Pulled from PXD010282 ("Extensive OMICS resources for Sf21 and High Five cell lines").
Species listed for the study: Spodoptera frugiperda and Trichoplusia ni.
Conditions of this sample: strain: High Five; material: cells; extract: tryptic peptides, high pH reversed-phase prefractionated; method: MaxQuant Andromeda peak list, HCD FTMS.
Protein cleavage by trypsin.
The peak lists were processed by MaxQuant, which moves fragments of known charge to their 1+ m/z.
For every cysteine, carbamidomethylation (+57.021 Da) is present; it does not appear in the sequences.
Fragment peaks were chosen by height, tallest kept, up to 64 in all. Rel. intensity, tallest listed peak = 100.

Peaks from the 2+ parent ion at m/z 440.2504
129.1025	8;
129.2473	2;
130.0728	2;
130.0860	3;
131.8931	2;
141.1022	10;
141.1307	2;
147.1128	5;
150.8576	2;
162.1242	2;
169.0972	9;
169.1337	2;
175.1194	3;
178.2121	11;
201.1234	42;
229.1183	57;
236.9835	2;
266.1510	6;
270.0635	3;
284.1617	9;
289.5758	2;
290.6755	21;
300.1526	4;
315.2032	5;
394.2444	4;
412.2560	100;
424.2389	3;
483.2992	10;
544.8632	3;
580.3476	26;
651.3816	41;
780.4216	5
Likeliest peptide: VEAPAPPAK
How sure: confident
Alternatives: nothing close
Intensity explained: 88%
Cleavages seen: 7 of 8
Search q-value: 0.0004
Taxon: Trichoplusia ni
Measured neutral mass: 878.486 Da
Marked peaks: 412.2560 y4, 229.1183 b2, 201.1234 a2, 651.3816 y7, 580.3476 y6, 290.6755 y6++, 483.2992 y5, 141.1022 int AP-CO, 169.0972 int AP, 129.1025 y1-H2O, 266.1510 int PAP, 780.4216 y8, 315.2032 y3, 147.1128 y1, 300.1526 b3, 394.2444 y4-H2O, 130.0860 y1-NH3